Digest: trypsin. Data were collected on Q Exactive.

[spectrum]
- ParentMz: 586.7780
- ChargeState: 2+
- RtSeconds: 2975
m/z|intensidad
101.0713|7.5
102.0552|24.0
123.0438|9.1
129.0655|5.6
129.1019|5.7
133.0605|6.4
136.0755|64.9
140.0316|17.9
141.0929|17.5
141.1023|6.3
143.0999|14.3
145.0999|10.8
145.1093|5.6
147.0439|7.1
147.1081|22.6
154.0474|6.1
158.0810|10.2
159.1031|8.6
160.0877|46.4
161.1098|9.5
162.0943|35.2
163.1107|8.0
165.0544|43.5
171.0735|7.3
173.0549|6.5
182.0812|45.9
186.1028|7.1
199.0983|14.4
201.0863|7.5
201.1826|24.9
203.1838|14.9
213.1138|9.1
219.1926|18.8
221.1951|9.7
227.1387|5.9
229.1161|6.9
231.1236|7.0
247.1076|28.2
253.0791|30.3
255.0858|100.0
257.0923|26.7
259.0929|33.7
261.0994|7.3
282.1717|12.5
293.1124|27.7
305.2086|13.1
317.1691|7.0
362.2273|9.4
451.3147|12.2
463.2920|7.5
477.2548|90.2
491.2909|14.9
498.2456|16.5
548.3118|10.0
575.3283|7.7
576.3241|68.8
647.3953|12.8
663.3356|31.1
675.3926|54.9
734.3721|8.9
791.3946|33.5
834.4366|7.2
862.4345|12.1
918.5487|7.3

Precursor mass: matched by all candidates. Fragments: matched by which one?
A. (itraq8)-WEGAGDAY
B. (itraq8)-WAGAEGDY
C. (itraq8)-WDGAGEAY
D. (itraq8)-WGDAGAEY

(itraq8)-WGDAGAEY, labeled D.

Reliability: 99%
Ion assignments: 102.0552: imm E | 136.0755: imm Y | 182.0812: y1 | 293.1124: y2-H2O | 463.2920: a1 | 491.2909: b1 | 548.3118: b2 | 663.3356: b3 | 734.3721: b4 | 791.3946: b5 | 834.4366: a6 | 862.4345: b6